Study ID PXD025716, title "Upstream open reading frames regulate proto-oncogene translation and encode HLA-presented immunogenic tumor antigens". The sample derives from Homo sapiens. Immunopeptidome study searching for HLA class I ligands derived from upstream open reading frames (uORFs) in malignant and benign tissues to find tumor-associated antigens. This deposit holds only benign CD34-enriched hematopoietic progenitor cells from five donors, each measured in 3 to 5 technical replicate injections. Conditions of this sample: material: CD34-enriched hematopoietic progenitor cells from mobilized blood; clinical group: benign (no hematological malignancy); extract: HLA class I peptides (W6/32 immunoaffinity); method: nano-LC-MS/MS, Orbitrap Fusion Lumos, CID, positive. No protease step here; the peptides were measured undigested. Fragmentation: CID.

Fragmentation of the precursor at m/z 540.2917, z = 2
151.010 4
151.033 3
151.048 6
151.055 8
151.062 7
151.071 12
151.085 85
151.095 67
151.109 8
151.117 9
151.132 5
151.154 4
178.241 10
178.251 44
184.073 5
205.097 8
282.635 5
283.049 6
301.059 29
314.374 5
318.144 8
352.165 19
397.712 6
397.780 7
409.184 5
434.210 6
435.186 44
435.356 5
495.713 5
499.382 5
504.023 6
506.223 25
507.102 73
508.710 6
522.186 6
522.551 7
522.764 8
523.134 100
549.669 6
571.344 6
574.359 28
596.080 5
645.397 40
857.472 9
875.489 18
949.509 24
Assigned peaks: 205.10 y1 +W, 435.19 y3 +TE, 506.22 y4 +A, 574.36 b5, 645.40 b6 +A, 875.49 b8 +TE, 857.47 b8-H2O
Best candidate: IIFSLATEW
Estimated confidence: fairly high, 90%
Not ruled out: n/a
Modifications: none
Calculated monoisotopic mass: 1078.5699 Da
Mass error: -1.0 ppm
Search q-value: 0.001
Protein match: WD repeat and FYVE domain-containing protein 1 (WDFY1, Q8IWB7)
Organism: Homo sapiens
Precursor neutral mass: 1078.569 Da